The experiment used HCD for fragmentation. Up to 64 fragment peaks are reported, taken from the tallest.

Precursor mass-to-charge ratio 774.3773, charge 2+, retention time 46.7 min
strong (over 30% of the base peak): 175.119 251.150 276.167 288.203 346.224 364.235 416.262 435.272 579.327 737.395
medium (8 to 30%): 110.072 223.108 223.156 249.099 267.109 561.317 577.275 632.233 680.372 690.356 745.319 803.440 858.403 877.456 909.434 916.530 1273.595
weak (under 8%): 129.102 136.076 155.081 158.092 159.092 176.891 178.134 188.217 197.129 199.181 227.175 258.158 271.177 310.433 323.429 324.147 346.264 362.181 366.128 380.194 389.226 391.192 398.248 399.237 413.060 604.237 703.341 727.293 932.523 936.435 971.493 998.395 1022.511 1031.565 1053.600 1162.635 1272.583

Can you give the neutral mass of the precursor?
With 1.00728 as the proton mass, (m/z − 1.00728) × 2 = 1546.740 Da.

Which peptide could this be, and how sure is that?
#1 SYDEHILLWDTR - very high

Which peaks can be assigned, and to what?
ion	m/z
imm H	110.07
imm Y	136.08
y(1)-NH3	158.09
imm W	159.09
y(1)	175.12
a(2)	223.11
y(2)-H2O	258.16
y(2)	276.17
internal EHI-H2O	362.18
internal HIL	364.24
b(3)	366.13
internal EHI	380.19
y(3)	391.19
y(4)	577.28
a(5)	604.24
b(5)	632.23
y(5)	690.36
b(6)-H2O	727.29
b(6)	745.32
y(6)	803.44
b(7)	858.40
y(7)	916.53
b(8)	971.49
y(8)	1053.60
b(10)	1272.58

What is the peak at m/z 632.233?
m/z 632.233 = b(5); the first 5 residues (SYDEH), charge 1+.

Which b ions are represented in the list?
b3, b5, b6, b7, b8 and b10.

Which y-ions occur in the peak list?
y1, y2, y3, y4, y5, y6, y7 and y8.

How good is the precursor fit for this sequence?
Calc. m/z 774.3781, error -1.0 ppm.